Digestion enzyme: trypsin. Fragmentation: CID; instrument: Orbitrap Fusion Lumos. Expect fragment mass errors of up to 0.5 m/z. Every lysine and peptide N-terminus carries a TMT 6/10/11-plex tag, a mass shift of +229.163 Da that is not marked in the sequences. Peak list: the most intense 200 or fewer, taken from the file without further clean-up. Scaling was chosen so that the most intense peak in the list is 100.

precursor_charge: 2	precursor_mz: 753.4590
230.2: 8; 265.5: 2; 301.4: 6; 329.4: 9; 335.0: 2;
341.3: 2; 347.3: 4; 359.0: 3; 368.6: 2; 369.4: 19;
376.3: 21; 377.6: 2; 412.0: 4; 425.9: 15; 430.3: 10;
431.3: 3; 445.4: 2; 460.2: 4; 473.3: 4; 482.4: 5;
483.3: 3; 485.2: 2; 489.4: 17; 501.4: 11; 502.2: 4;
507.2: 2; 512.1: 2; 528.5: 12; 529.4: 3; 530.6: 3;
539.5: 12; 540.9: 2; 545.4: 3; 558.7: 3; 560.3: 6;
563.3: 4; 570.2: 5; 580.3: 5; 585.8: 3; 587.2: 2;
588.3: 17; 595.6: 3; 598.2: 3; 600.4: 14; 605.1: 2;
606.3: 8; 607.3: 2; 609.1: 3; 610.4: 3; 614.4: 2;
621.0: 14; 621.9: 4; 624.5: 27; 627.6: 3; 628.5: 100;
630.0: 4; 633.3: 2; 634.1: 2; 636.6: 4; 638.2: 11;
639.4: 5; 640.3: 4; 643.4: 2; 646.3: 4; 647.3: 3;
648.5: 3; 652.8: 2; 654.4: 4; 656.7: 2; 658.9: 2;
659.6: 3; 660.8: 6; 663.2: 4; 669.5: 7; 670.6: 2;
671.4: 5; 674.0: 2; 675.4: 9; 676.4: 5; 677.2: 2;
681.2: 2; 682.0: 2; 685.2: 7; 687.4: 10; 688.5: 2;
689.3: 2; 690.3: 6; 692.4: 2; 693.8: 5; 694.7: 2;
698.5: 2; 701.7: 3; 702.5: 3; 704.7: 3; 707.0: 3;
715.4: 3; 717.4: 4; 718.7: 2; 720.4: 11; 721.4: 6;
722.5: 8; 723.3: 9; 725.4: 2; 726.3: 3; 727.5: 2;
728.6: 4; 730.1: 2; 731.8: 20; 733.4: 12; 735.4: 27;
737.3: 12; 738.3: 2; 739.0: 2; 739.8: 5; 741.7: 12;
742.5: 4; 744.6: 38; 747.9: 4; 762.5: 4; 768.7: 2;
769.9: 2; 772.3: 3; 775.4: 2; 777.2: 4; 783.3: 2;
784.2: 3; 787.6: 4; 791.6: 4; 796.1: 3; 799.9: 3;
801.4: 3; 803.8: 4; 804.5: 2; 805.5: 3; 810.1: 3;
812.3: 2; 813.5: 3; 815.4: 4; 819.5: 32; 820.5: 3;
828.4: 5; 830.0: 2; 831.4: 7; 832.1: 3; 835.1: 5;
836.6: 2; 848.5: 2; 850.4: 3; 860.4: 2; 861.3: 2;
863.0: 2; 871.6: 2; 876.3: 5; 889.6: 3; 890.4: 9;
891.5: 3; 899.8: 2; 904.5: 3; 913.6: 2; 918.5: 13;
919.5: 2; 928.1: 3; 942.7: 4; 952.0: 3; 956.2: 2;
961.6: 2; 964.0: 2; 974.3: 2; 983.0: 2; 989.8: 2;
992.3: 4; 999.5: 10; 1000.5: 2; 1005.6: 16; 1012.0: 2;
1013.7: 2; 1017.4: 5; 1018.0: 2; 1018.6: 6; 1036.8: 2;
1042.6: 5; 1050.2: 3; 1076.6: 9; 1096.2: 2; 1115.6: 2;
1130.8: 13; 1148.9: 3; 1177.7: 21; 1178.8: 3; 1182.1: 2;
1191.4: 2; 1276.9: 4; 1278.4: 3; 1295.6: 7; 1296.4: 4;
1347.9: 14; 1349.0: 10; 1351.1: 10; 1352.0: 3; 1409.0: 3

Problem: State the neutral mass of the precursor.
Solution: 1504.903 Da, obtained as 2 × (m/z − 1.00728).

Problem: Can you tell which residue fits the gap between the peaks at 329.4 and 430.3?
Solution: The peaks are 100.9 apart, matching threonine (T) with residue mass 101.0.

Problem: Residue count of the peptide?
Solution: Peptide length = 10 residues.

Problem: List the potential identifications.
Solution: VTASVGSWIK
Reliability: almost certain
Alternatives: none close

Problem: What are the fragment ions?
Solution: y_5 = 819.5, y_9 = 1177.7, y_1 = 376.3, y_2 = 489.4, b_4 = 588.3, y_7 = 1005.6, y_6 = 918.5, b_9 = 1130.8, b_3 = 501.4, b_5 = 687.4, b_2 = 430.3, b_8-H2O = 999.5, y_8 = 1076.6, b_1 = 329.4, y_3 = 675.4, b_5-H2O = 669.5, a_1 = 301.4, y_3 M+1 = 676.4, a_3 = 473.3, y_4 = 762.5, b_7-H2O = 813.5, b_2 M+1 = 431.3, y_9 M+1 = 1178.8, y_5 M+1 = 820.5, b_5-H2O M+1 = 670.6, b_8-H2O M+1 = 1000.5, y_6 M+1 = 919.5, b_5 M+1 = 688.5

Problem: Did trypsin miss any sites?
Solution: Zero missed sites.

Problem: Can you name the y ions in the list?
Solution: y1, y2, y3, y4, y5, y6, y7, y8 and y9.

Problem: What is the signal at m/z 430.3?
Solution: The ion b_2 gives the peak at m/z 430.3; it corresponds to the first 2 residues (VT), charge 1+.

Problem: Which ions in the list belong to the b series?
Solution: b1, b2, b3, b4, b5 and b9.